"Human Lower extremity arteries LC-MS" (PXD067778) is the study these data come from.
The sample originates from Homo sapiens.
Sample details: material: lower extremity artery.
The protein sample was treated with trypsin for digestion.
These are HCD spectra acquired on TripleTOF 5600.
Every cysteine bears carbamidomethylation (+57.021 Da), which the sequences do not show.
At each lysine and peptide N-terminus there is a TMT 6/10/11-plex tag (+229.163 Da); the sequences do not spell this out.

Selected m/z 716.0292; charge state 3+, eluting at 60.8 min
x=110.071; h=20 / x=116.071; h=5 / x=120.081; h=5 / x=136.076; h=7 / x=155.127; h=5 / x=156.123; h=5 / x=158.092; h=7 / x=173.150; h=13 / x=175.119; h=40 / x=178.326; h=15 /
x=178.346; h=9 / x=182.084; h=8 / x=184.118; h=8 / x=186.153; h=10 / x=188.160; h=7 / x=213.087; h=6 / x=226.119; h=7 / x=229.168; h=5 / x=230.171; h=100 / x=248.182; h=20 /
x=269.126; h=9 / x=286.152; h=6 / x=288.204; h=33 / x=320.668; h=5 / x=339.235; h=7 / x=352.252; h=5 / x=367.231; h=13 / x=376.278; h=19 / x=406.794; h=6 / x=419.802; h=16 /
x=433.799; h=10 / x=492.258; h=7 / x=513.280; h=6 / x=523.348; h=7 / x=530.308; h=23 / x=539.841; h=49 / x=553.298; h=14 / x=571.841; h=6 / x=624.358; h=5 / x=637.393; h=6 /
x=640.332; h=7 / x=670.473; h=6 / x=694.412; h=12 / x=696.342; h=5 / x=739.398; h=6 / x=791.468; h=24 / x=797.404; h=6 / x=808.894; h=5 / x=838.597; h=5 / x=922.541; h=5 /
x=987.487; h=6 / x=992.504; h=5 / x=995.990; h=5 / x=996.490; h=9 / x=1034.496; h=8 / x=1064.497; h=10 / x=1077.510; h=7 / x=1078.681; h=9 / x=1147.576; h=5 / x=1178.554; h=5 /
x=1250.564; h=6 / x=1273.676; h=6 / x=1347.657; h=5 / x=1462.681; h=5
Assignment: HADSVAELGEQIDNLQR + a sodium ion in place of a proton (+21.982 Da) (site open), 0.40; other, 0.60
Neutral mass: 2145.066 Da
Explained peaks: {"y1+": 175.119, "y4+": 530.308, "y14++": 797.404, "b1+": 367.231, "b1++": 184.118, "b3+": 553.298, "b4+": 640.332, "b4++": 320.668, "b5+": 739.398, "b13++": 808.894, "y1-NH3+": 158.092, "y2-NH3+": 286.152, "y4-NH3+": 513.280, "y9-NH3+": 1077.510, "a1+": 339.235, "immonium H": 110.071, "tag ion": 230.171}